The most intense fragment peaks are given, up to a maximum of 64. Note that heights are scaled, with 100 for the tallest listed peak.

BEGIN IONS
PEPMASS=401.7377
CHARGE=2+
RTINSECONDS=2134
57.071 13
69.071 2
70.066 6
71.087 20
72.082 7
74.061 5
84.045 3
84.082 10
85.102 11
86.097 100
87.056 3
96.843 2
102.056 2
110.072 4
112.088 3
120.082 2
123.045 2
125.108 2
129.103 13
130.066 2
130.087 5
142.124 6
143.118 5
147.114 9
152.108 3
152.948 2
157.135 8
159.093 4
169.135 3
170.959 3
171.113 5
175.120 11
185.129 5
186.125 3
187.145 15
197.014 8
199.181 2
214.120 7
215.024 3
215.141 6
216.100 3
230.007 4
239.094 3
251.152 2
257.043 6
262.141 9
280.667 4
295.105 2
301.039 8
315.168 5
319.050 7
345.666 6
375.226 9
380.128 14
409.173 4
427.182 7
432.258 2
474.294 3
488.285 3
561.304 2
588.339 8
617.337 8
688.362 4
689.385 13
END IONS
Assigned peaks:
147.114,y_1
262.141,y_2
375.226,y_3
474.294,y_4
588.339,y_5
689.385,y_6
215.141,b_2
129.103,y_1-18
130.087,y_1-17
187.145,a_2
315.168,int. TNV
72.082,immonium V
74.061,immonium T
84.082,immonium K-17
86.097,immonium L/I
87.056,immonium N
Candidates: {"LTNVIDK": "99%"}
Mods: none | Formula: C35H63N9O12 | Explained intensity: 48% | Stretches of unproven order: none

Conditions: The protein sample was treated with trypsin for digestion. The experiment used Q Exactive as its mass spectrometer.